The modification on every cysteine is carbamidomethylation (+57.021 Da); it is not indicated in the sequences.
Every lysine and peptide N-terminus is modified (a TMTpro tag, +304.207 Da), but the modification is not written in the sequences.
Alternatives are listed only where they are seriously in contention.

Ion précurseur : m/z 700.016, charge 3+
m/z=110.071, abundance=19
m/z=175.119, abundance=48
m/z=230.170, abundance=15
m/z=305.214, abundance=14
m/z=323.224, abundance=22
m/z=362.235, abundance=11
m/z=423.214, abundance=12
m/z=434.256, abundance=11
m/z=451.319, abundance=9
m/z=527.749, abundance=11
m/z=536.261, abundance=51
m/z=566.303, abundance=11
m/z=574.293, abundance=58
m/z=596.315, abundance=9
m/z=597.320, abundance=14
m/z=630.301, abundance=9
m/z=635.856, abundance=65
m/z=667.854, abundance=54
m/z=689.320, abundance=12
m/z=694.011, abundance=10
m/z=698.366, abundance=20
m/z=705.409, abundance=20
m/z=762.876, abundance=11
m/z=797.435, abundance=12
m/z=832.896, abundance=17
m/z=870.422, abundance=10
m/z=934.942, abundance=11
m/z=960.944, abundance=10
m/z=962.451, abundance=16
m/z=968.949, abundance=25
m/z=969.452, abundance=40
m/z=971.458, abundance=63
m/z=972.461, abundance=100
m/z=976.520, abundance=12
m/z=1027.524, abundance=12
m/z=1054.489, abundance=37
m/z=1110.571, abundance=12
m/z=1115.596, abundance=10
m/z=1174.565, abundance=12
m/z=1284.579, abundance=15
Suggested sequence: EYTVTEPERDGASPSR 99%
Theoretical neutral mass: 2097.0299 Da
Explained intensity: 40%
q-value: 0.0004
Order taken from the database: T5-E6, P7-E8, G11-S13, P14-S15
Peak identities: 175.119: y1, 305.214: tag ion, 423.214: y8^2, 434.256: b1, 527.749: y10-NH3^2, 536.261: y10^2, 574.293: y6, 597.320: b2, 689.320: y7, 694.011: p-H2O^3, 698.366: b3, 762.876: b10^2, 797.435: b4, 832.896: y15^2, 870.422: b13^2, 1027.524: b6, 1054.489: y10-NH3, 1284.579: y12-NH3

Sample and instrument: Sampled organism(s): Homo sapiens. Enzymatic digestion was performed using trypsin. Acquisition details: instrument Orbitrap Exploris 480, fragmentation HCD.